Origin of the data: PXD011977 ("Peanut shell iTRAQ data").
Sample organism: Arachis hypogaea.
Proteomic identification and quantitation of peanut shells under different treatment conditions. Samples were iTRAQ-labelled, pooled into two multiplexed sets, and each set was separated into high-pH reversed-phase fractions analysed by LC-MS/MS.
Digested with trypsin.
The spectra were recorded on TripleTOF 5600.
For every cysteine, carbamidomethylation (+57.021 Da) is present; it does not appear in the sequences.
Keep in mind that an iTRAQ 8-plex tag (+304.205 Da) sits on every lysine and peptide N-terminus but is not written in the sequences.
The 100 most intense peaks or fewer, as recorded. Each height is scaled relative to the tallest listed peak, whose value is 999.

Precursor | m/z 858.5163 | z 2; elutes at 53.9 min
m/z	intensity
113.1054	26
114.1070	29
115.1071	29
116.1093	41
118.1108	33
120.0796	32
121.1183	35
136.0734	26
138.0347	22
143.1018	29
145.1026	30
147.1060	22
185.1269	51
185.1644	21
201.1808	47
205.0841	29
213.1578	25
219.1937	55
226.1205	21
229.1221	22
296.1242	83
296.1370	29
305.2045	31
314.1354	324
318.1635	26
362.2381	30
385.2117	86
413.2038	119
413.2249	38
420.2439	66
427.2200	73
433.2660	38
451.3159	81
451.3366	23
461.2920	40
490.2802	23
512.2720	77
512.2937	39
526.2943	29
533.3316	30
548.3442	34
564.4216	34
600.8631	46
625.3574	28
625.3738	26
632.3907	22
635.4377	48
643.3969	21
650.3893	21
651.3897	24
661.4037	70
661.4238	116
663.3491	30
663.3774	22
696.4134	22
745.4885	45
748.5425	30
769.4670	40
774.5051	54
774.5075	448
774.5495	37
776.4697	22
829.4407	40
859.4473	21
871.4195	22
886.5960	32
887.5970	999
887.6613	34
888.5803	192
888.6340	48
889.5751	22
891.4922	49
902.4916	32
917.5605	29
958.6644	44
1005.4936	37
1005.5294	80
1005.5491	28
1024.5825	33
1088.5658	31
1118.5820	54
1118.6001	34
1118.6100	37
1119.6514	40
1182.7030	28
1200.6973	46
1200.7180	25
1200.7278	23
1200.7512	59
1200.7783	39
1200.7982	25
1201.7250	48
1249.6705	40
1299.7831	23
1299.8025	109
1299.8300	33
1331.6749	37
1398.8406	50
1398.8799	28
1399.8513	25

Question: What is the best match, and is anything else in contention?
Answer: GVSLLLPTDVVIAD [0.99]

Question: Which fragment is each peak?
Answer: 205.08 -> y2 +AD; 318.16 -> y3 +I; 829.44 -> y8; 362.24 -> b1 +G; 548.34 -> b3 +VS; 661.42 -> b4 +L; 774.51 -> b5 +L; 887.60 -> b6 +L; 1200.72 -> b9 +PTD; 1299.78 -> b10 +V; 1398.84 -> b11 +V; 643.40 -> b4-H2O; 1182.70 -> b9-H2O; 296.12 -> int. PTD-H2O; 314.14 -> int. PTD; 413.20 -> int. PTDV; 427.22 -> int. LPTD; 512.27 -> int. PTDVV; 625.36 -> int. PTDVVI; 113.11 -> reporter; 114.11 -> reporter; 115.11 -> reporter; 116.11 -> reporter; 118.11 -> reporter; 121.12 -> reporter; 1399.85 -> b11 isotope